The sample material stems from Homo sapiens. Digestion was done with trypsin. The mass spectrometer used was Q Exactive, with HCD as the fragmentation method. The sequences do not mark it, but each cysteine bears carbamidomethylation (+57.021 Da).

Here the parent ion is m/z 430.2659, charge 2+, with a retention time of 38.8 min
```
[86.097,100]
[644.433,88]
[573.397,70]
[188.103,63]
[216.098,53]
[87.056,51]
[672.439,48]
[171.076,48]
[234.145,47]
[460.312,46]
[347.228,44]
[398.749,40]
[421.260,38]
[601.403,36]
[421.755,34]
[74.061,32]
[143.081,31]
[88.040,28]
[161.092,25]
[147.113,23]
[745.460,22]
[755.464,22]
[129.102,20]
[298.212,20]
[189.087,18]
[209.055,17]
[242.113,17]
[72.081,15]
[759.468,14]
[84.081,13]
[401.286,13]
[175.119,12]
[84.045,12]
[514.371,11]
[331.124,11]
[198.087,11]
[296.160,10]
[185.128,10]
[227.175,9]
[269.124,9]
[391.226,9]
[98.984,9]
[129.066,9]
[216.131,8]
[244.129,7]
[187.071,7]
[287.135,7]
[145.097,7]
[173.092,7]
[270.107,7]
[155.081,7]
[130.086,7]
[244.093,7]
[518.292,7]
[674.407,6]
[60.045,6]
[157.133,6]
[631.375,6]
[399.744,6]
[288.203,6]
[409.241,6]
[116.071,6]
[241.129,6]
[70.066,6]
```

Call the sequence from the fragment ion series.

Given a precursor m/z of 430.2659 and a charge of 2+, the neutral mass equals 858.517 Da.

Reading from the C-terminal end, the y series starts at water plus a proton (19.018):
y1 147.113: +128.095 = K
y2 234.145: +87.032 = S
y3 347.228: +113.083 = L/I
y4 460.312: +113.084 = L/I
y5 573.397: +113.085 = L/I
y6 644.433: +71.036 = A
Gap from the last y ion to MH+: 215.09 = perhaps N + T, or Q + S (order unknown)

b series, reading in from the N-terminus, initial value a proton (1.007):
b2 216.098: +215.091 = perhaps N + T, or Q + S (order unknown)
b3 287.135: +71.037 = A

Result: <215.091>ALLLSK, incomplete where a mass is shown. Read L as L or I.

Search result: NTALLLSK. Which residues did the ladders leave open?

215.091: NT, 215.091 by calculation
Whole peptide: calculated 858.517 Da, measured 858.517.

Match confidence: confident
Ions assigned: {"imm(S)": 60.045, "imm(T)": 74.061, "imm(K-NH3)": 84.081, "imm(L/I)": 86.097, "a1": 87.056, "y1-H2O": 129.102, "y1-NH3": 130.086, "int(TA-CO)": 145.097, "y1": 147.113, "int(TA-H2O)": 155.081, "int(AL-CO)": 157.133, "int(TA)": 173.092, "int(AL)": 185.128, "a2": 188.103, "b2-H2O": 198.087, "b2": 216.098, "y2-H2O": 216.131, "int(LL)": 227.175, "y2": 234.145, "b3-H2O": 269.124, "b3-NH3": 270.107, "b3": 287.135, "int(ALL)": 298.212, "y3": 347.228, "p-H2O^2": 421.260, "p-NH3^2": 421.755, "y4": 460.312, "y5": 573.397, "y6": 644.433}